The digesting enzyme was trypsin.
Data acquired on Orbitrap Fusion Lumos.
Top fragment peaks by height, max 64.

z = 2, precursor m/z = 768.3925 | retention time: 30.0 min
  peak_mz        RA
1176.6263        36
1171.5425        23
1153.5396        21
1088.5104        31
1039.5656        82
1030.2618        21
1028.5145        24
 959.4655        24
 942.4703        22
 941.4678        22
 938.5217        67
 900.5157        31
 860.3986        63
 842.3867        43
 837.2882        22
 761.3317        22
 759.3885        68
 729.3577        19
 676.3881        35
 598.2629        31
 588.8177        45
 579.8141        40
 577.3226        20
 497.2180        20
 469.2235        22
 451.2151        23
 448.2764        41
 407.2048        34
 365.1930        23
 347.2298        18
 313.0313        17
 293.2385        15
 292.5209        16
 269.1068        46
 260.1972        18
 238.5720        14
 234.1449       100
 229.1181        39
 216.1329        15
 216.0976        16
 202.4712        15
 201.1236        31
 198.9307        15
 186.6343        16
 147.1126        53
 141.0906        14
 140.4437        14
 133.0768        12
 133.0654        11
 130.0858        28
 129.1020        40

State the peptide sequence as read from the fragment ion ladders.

The precursor appears at m/z 768.3925 with charge 2+; its neutral mass is 1534.770 Da.

Take water plus a proton (19.018) as the start and read the y series from the C-terminus:
y1 147.1126: +128.0948 = K
y2 234.1449: +87.0323 = S
y3 347.2298: +113.0849 = L/I
y4 448.2764: +101.0466 = T
y5 577.3226: +129.0462 = E
y6 676.3881: +99.0655 = V
y8 938.5217: +262.1336 = possibly V + Y
y9 1039.5656: +101.0439 = T
y10 1176.6263: +137.0607 = H
The gap from the last y ion to the whole peptide (MH+) is 359.15, which corresponds to a gap, left open

b series | from N-terminus | start H+ (1.007):
b2 229.1181: +228.1108 = possibly D + L/I, or E + V, or M + P
b4 497.2180: +268.0999 = possibly H + M
b5 598.2629: +101.0449 = T
b6 761.3317: +163.0688 = Y
b7 860.3986: +99.0669 = V
b8 959.4655: +99.0669 = V
b9 1088.5104: +129.0449 = E

From b 229.1181, y 1176.6263 and the neutral mass: 131.04 = M

Result: {228.1108}MHTYVVETLSK, incomplete where a mass is shown. I and L are not distinguished.

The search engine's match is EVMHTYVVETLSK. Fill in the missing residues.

The gap of 228.1108 is EV, calculated 228.111.
Calculated mass 1534.770 Da; observed 1534.770 Da.

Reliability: secure
Interpreted peaks: 129.1020 = y1-H2O, 130.0858 = y1-NH3, 147.1126 = y1, 201.1236 = a2, 216.1329 = y2-H2O, 229.1181 = b2, 234.1449 = y2, 269.1068 = int. MH, 347.2298 = y3, 448.2764 = y4, 469.2235 = a4, 497.2180 = b4, 577.3226 = y5, 579.8141 = y10-H2O(2+), 588.8177 = y10(2+), 598.2629 = b5, 676.3881 = y6, 759.3885 = precursor-H2O(2+), 761.3317 = b6, 842.3867 = b7-H2O, 860.3986 = b7, 938.5217 = y8, 959.4655 = b8, 1039.5656 = y9, 1088.5104 = b9, 1171.5425 = b10-H2O, 1176.6263 = y10